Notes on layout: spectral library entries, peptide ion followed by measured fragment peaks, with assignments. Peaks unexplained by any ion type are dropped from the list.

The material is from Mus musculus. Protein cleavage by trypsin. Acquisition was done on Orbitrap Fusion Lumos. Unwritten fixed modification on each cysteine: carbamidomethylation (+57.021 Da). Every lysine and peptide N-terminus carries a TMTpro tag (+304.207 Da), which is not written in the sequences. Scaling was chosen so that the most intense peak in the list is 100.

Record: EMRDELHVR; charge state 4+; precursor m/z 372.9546
(102.055, 12) imm. E
(104.053, 7) imm. M
(110.072, 100) imm. H
(112.088, 5) imm. R-NH3
(158.093, 8) y1-NH3
(175.120, 44) y1
(206.128, 24) y3++
(209.141, 6) internal HV-CO
(237.136, 5) internal HV
(257.162, 7) y2-NH3
(262.671, 5) y4++
(274.188, 48) y2
(305.216, 12) cleaved tag
(318.185, 3) y5-H2O++
(352.519, 5) y8+++
(361.205, 3) b3++
(394.220, 4) y3-NH3
(403.177, 5) internal MRD
(406.264, 6) a1
(411.249, 31) y3
(418.719, 18) b4++
(434.258, 14) b1
(454.243, 4) y7-NH3++
(483.240, 30) b5++
(524.331, 5) y4
(528.276, 13) y8++
(532.217, 8) internal MRDE
(539.782, 3) b6++
(653.377, 3) y5
(768.401, 5) y6
Posterior probability: 0.99

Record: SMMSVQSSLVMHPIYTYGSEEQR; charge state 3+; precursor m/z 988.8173
(101.071, 7) imm. Q
(110.072, 69) imm. H
(175.120, 12) y1
(183.150, 12) internal PI-CO
(211.145, 7) internal PI
(228.135, 6) internal VQ
(235.120, 4) internal HP
(241.112, 5) internal MH-CO
(269.106, 7) internal MH
(303.179, 15) y2
(305.216, 6) cleaved tag
(392.248, 5) b1
(432.222, 6) y3
(523.288, 9) b2
(654.331, 17) b3
(705.317, 9) y6
(723.352, 21) b4-H2O
(731.342, 8) y12-H2O++
(741.362, 40) b4
(812.434, 5) a5
(822.425, 8) b5-H2O
(840.432, 43) b5
(868.382, 9) y7
(968.488, 16) b6
(969.434, 17) y8
(1055.520, 8) b7
(1124.543, 18) b8-H2O
(1132.496, 24) y9
(1142.555, 13) b8
(1237.629, 8) b9-H2O
(1245.581, 11) y10
(1255.636, 11) b9
(1324.616, 5) y11-H2O
(1325.600, 4) y11-NH3
(1342.634, 100) y11
(1354.706, 14) b10
(1479.694, 15) y12
(1485.742, 4) b11
(1610.728, 8) y13
Posterior probability: 0.99

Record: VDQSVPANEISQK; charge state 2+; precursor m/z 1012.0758
(305.216, 41) cleaved tag
(404.288, 59) b1
(519.316, 53) b2
(666.421, 51) y3
(716.399, 41) b4-H2O
(734.407, 100) b4
(833.471, 48) b5
(908.554, 37) y5
Posterior probability: 0.99

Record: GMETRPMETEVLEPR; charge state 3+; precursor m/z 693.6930
(102.056, 12) imm. E
(158.093, 14) y1-NH3
(175.120, 39) y1
(254.164, 5) y2-H2O
(255.147, 25) y2-NH3
(272.173, 100) y2
(305.217, 16) cleaved tag
(613.370, 16) y5
(622.323, 15) b3
(733.859, 15) b10++
(783.386, 7) b11++
(843.472, 10) y7
(1200.597, 17) y10
Posterior probability: 0.99

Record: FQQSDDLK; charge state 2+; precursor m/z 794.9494
(101.071, 8) imm. Q
(120.081, 8) imm. F
(305.216, 71) cleaved tag
(424.290, 45) a1
(451.323, 100) y1
(452.284, 85) b1
(552.352, 18) a2
(564.406, 76) y2
(580.344, 57) b2
(679.434, 45) y3
(708.404, 43) b3
(777.419, 8) b4-H2O
(786.430, 8) prec-NH3++
(881.499, 38) y5
(910.464, 40) b5
(992.522, 13) y6-NH3
(1009.547, 17) y6
(1025.489, 92) b6
(1138.573, 24) b7
Posterior probability: 0.99

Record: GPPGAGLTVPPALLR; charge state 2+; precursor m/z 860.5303
(175.120, 44) y1
(226.120, 10) internal PGA
(266.152, 16) internal PPA
(305.216, 100) cleaved tag
(334.243, 18) a1
(362.237, 63) b1
(379.237, 17) internal PPAL
(401.290, 10) y3
(569.382, 8) y5
(649.407, 42) y6-NH3
(666.431, 74) y6
(679.918, 18) y14++
(684.400, 16) b5
(765.505, 12) y7
(866.549, 18) y8
(955.549, 23) b8
(1036.645, 26) y10
(1054.622, 9) b9
(1164.702, 14) y12
(1261.755, 37) y13
(1358.832, 34) y14
Posterior probability: 0.99